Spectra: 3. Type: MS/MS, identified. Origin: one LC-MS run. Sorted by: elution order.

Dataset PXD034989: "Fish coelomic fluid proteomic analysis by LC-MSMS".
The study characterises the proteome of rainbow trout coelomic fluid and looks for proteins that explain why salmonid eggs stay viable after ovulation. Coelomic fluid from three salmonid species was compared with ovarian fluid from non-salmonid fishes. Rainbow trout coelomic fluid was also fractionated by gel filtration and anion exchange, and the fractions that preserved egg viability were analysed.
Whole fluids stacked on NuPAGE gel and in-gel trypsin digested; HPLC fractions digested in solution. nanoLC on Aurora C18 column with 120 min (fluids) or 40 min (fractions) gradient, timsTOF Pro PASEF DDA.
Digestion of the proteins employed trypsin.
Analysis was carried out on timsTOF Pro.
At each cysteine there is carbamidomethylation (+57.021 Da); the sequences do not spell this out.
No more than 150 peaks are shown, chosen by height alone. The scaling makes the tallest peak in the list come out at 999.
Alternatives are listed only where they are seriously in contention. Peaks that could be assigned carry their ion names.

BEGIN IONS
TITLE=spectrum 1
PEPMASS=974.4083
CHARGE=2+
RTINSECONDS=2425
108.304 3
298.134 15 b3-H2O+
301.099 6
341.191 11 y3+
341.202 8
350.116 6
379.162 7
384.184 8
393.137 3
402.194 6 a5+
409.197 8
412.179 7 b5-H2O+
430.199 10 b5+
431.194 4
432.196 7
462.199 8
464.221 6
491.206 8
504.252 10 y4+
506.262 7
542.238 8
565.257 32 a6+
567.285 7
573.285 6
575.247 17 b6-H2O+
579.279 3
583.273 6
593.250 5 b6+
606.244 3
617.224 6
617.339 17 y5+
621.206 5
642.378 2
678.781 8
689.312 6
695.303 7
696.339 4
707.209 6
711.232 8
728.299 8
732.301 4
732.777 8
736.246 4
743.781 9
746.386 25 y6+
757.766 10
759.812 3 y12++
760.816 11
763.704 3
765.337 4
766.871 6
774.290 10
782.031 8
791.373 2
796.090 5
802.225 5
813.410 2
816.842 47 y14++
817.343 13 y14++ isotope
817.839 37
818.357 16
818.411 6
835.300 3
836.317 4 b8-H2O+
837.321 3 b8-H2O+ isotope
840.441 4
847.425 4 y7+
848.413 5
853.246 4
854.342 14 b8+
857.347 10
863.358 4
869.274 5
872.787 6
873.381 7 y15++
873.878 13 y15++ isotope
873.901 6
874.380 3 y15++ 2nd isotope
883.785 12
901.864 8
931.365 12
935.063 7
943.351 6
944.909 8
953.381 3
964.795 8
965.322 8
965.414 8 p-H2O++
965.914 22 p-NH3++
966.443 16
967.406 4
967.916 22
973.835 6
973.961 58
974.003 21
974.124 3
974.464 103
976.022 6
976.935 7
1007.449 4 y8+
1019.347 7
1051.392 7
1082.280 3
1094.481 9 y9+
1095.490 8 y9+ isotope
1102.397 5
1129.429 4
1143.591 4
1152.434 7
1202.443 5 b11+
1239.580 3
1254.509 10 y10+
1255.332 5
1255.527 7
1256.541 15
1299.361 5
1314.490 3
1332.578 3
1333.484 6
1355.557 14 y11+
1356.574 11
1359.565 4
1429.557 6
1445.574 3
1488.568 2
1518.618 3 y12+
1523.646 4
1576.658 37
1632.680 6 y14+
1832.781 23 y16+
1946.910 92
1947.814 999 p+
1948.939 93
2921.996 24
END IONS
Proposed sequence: DSIGGYTCSCTELYHGK
ID confidence: fairly high
Could also be: none found

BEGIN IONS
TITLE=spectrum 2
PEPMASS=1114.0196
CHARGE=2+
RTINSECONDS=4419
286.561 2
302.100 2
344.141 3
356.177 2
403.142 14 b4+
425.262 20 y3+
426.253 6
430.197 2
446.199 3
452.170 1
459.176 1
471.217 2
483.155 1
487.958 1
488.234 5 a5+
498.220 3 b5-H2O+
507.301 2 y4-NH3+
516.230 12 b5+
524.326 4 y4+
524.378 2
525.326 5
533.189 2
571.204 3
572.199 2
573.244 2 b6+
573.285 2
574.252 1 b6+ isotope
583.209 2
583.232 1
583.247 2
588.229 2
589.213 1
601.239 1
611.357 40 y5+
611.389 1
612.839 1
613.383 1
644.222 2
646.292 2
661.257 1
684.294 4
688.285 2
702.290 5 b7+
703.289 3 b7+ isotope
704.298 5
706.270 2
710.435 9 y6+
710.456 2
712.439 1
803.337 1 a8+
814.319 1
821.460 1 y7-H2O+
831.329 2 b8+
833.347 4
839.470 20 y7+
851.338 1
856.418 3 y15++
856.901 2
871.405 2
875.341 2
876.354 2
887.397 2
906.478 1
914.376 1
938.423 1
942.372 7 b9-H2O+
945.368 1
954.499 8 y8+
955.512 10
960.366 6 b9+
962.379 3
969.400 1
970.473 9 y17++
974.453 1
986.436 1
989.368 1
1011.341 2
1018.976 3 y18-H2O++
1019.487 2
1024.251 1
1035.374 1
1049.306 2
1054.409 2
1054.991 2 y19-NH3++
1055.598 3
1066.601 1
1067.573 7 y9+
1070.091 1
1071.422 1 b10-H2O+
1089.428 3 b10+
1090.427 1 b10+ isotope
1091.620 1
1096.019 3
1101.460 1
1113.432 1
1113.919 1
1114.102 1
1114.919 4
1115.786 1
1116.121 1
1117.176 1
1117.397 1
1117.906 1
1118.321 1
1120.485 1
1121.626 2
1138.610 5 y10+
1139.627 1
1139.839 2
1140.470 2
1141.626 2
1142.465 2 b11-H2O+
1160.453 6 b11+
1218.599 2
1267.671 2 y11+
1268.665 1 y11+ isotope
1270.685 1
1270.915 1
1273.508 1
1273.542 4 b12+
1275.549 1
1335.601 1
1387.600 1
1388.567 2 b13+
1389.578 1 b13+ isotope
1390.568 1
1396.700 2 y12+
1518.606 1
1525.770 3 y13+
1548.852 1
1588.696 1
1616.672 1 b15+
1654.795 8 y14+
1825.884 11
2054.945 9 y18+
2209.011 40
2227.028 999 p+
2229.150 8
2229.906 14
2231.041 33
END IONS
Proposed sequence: TADDIGEEEEAIDEVSVHLR
ID confidence: fairly high
Could also be: none found

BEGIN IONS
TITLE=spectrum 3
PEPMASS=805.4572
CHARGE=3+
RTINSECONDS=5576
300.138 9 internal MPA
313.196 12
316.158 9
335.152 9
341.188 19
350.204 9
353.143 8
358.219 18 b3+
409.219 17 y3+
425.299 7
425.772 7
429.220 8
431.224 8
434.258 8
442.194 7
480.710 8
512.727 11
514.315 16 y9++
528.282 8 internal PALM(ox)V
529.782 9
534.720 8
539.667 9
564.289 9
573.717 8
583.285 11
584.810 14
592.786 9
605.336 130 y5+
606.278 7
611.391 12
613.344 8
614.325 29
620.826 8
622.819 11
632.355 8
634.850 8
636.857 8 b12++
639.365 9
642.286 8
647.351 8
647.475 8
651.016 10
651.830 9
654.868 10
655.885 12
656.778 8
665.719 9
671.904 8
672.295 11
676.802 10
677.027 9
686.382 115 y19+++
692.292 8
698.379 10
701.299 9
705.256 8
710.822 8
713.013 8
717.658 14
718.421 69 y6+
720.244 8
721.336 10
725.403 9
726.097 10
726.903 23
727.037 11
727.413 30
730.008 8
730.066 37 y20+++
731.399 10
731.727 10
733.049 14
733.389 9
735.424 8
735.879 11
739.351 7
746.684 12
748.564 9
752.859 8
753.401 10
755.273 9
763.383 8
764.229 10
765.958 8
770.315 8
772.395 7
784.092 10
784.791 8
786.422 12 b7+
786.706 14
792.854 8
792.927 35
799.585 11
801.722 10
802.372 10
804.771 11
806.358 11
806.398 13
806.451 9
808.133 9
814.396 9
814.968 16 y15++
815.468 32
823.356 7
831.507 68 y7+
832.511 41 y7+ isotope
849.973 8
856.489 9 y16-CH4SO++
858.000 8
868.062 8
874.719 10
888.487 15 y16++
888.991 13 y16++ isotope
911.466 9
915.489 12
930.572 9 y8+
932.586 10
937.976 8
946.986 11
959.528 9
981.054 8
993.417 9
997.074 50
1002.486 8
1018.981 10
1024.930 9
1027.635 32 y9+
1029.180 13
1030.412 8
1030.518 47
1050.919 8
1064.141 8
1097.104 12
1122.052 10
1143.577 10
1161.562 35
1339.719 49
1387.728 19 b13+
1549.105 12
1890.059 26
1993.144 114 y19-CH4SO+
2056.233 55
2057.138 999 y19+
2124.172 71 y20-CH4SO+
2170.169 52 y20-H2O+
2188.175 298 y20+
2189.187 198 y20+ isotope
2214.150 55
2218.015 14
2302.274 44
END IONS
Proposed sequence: LLMPALM(ox)VTTGKDPVLLPVFSR
ID confidence: fairly high
Could also be: none found